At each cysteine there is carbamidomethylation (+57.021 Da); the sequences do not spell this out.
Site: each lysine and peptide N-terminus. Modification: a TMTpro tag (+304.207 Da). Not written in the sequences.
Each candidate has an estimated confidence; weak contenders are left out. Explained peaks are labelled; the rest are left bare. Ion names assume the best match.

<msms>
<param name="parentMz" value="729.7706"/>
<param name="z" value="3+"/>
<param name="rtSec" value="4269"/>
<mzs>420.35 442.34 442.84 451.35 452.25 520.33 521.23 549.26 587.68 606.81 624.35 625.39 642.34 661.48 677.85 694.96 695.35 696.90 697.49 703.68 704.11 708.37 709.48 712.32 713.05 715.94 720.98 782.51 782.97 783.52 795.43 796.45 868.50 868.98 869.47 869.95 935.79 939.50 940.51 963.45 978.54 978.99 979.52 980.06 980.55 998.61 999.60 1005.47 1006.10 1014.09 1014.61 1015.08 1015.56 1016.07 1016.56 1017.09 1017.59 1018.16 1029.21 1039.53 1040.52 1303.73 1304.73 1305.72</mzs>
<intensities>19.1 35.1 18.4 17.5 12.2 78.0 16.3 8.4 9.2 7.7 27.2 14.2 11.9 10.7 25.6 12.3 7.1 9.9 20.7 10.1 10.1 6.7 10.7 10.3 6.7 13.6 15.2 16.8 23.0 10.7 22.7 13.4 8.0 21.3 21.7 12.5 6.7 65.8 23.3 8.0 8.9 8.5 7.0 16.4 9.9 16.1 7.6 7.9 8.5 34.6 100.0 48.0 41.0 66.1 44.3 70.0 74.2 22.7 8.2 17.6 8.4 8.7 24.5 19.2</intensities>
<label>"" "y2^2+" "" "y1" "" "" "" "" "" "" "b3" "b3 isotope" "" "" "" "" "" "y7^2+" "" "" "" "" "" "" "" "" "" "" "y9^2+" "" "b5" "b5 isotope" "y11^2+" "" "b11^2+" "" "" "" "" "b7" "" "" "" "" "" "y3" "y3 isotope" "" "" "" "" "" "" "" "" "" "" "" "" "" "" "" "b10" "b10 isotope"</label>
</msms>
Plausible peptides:
- FGDGNPALLDKK | 0.90
Formula: C81[13C]21H166N18[15N]6O27
Error: +0.9 ppm
Intensity explained: 19%
Cleavages seen: 7 of 11
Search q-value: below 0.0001
From protein: Oligopeptide ABC transporter, periplasmic oligopeptide-binding protein OppA (KY5_5861c, A0A291QGP2)
Residues: 324-335
Taxon: Streptomyces formicae

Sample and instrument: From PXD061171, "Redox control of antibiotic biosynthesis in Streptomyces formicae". Taxon: Streptomyces formicae. Experimental condition: material: whole-cell biomass; medium: SFM agar; time: 5 days growth. The protein sample was treated with trypsin for digestion. Fragment spectra were generated by CID and measured on Orbitrap Eclipse. Fragment m/z values are accurate only to about 0.5.